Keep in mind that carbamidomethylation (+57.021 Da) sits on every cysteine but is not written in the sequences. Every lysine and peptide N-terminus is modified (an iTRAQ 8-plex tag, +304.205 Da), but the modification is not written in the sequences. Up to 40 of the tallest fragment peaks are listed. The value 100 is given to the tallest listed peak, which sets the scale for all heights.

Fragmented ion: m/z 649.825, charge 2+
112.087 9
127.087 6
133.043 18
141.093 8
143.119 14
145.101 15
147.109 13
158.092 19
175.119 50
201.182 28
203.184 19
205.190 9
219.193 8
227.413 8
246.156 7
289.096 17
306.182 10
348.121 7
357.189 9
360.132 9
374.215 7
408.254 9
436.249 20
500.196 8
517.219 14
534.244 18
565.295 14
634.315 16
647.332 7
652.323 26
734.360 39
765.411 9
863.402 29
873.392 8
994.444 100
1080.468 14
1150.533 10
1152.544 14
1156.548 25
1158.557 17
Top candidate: MESICQAR
Probability correct: 0.99
Matched intensity: 50%; Bond coverage: 7 of 7
Assignments: R-NH3 immonium = 112.087, C(cam) immonium = 133.043, y1-NH3 = 158.092, y1 = 175.119, y2 = 246.156, int CQ = 289.096, y3-NH3 = 357.189, int CQA = 360.132, y3 = 374.215, a1 = 408.254, b1 = 436.249, y4-NH3 = 517.219, y4 = 534.244, b2 = 565.295, b3-H2O = 634.315, y5 = 647.332, b3 = 652.323, y6 = 734.360, b4 = 765.411, y7 = 863.402

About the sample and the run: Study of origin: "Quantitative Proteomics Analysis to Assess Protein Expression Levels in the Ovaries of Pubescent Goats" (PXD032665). Sample species: Capra hircus. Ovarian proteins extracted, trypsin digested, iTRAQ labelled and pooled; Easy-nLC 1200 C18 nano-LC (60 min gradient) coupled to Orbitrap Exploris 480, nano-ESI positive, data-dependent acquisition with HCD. Conditions of this sample: strain: Anhui white goat; material: ovary; itraq mix: prepubertal and pubertal ovaries. Proteins were digested with trypsin.